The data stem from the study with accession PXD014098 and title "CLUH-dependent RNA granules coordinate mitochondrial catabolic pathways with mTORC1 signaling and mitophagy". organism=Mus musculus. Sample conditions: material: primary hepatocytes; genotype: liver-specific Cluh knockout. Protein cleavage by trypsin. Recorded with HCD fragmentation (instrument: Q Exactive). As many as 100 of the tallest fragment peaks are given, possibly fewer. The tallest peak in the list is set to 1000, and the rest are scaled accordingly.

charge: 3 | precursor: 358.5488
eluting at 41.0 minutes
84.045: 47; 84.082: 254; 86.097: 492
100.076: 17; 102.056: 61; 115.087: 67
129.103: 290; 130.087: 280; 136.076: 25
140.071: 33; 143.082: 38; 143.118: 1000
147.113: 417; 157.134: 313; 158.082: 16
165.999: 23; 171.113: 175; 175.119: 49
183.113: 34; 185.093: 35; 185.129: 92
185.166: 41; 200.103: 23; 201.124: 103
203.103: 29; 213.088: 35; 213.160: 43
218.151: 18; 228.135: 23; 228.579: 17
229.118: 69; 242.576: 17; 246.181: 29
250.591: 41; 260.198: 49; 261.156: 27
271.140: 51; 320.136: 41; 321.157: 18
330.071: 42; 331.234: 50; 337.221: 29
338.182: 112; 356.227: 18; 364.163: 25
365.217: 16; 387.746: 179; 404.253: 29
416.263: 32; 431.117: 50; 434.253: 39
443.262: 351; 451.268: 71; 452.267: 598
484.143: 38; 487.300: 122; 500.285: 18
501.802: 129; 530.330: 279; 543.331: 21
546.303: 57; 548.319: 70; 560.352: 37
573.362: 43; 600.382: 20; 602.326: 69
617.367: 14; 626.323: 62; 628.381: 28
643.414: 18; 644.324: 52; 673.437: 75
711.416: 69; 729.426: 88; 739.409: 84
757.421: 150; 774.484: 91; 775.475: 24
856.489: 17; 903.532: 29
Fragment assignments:
147.113  y1 +K
260.198  y2 +L
404.253  y4 +SG
560.352  y5 +R
673.437  y6 +I
337.221  y6++
774.484  y7 +T
387.746  y7++
903.532  y8 +E
452.267  y8++
501.802  y9++ +V
171.113  b2 +AV
757.421  b7
129.103  y1-H2O
130.087  y1-NH3
543.331  y5-NH3
443.262  y8-H2O++
739.409  b7-H2O
143.118  a2
729.426  a7
201.124  internal VE-CO
229.118  internal VE
500.285  internal ETIR
84.045  imm(E-H2O)
84.082  imm(K-NH3)
86.097  imm(L/I)
102.056  imm(E)
Proposed sequence: AVETIRSGLK
Estimated probability: 0.99
Runners-up: none in contention
Monoisotopic mass: 1072.6241 Da | Error: +0.5 ppm | Intensity explained: 66% | Backbone bonds with an ion: 9 of 9 | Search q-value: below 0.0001 | Source protein: D-beta-hydroxybutyrate dehydrogenase, mitochondrial (Bdh1, Q80XN0) | Organism: Mus musculus | Measured neutral mass: 1072.625 Da | Order not fixed by the main ion series: none